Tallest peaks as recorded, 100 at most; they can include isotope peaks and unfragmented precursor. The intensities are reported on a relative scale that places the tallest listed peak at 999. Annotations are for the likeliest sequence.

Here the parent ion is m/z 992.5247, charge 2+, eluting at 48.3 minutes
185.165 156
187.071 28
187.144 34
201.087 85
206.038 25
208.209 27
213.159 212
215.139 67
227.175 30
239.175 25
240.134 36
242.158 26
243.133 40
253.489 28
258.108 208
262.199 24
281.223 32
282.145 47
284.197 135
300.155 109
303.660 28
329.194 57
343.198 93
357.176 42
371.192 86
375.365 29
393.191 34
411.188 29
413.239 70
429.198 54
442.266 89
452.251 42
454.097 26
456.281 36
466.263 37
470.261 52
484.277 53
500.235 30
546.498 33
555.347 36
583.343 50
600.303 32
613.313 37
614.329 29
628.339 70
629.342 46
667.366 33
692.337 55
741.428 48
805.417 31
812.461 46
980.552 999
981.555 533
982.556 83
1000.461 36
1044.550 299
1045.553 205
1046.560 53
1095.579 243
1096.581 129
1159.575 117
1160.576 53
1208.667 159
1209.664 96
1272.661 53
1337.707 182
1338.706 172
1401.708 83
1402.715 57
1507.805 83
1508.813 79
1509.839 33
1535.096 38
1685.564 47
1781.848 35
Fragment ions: y3 +AM[+15.9949]R = 393.191; y6 +GLE = 692.337; y7 +L = 805.417; y10 +PAA = 1044.550; y11 +D = 1159.575; y12 +I = 1272.661; y13 +E = 1401.708; b2 +LV = 213.159; b3 +A = 284.197; b4 +E = 413.239; b5 +G = 470.261; b6 +I = 583.343; y3-CH4SO = 329.194; y6-CH4SO = 628.339; y7-CH4SO = 741.428; y8-CH4SO = 812.461; y10-CH4SO = 980.552; y11-CH4SO = 1095.579; y12-CH4SO = 1208.667; y13-CH4SO = 1337.707; y15-CH4SO = 1507.805; b5-H2O = 452.251; a2 = 185.165; a5 = 442.266; a6 = 555.347; int(PAA) = 240.134; int(AEG) = 258.108; int(VAE-H2O) = 282.145; int(VAE) = 300.155; int(VAEG) = 357.176; int(AEGI) = 371.192; int(EGIE) = 429.198; y6-CH4SO 13C = 629.342; y10-CH4SO 13C = 981.555; y10-CH4SO 13C2 = 982.556; y10 13C = 1045.553; y10 13C2 = 1046.560; y11-CH4SO 13C = 1096.581; y11 13C = 1160.576; y12-CH4SO 13C = 1209.664; y13-CH4SO 13C = 1338.706; y13 13C = 1402.715; y15-CH4SO 13C = 1508.813
Assignment: LVAEGIEIDPAALGLEAM[+15.9949]R
Reliability: 99%
Lower-ranked matches: none
Mods: oxidation on M18
Chemical formula: C86H146N22O29S
Matched intensity: 82%
Backbone bonds with an ion: 11 of 18
Species: Chlorobaculum tepidum
Observed mass: 1983.035 Da
Residues whose order the peaks leave open: L1-V2, P10-A12, G14-E16, A17-R19

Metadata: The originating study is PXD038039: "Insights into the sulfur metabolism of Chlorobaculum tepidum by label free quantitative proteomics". The biological material was derived from Chlorobaculum tepidum TLS. Sample conditions: material: extracellular sulfur globules; time: 20 hours post incubation. The peptides result from digestion with trypsin. Fragmentation method: HCD.